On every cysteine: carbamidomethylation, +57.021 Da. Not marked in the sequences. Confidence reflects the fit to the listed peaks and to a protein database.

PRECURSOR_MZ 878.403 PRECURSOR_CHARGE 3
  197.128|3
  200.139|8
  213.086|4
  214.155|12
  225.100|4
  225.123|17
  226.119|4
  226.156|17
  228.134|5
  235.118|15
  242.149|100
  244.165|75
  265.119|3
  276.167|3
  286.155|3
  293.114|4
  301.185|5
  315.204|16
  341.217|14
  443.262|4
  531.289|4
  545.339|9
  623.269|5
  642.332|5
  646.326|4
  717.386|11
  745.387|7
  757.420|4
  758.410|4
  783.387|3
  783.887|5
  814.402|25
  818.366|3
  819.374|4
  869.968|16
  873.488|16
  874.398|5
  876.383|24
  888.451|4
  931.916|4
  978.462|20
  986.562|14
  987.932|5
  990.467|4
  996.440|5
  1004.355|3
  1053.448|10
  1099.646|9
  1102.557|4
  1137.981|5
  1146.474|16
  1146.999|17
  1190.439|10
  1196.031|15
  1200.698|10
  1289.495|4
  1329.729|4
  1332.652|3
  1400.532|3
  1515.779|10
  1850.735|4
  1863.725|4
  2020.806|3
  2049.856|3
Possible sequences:
1. LQVWDQDSGRDDDLLGTCDQAPK isolated at M+1 (high)
Modified residues: only the fixed ones; Monoisotopic mass: 2631.1871 Da; Share of listed intensity explained: 54%; Cleavages seen: 12 of 22; Protein: Perforin-1 (PRF1, P14222); Position in protein: 480-502; Species: Homo sapiens; Neutral mass: 2632.187 Da (M+1 peak)
Ion assignments: 200.139 QV-CO internal | 214.155 a2 | 225.123 b2-NH3 | 226.156 y2-H2O | 228.134 QV internal | 242.149 b2 | 244.165 y2 | 286.155 VW internal | 315.204 y3 | 341.217 b3 | 443.262 y4 | 642.332 b5 | 819.374 y7 | 874.398 y16++ | 876.383 y8 | 931.916 y17++ | 1053.448 y19++ | 1102.557 y10 | 1137.981 y20-NH3++ | 1146.474 y20++ | 1196.031 y21++

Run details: Taxonomy: Homo sapiens. Recorded for this sample: clinical group: rheumatoid arthritis; material: CD8+ T cells; method: LC-MS/MS Q Exactive. Protease: trypsin. How were the ions fragmented? By HCD.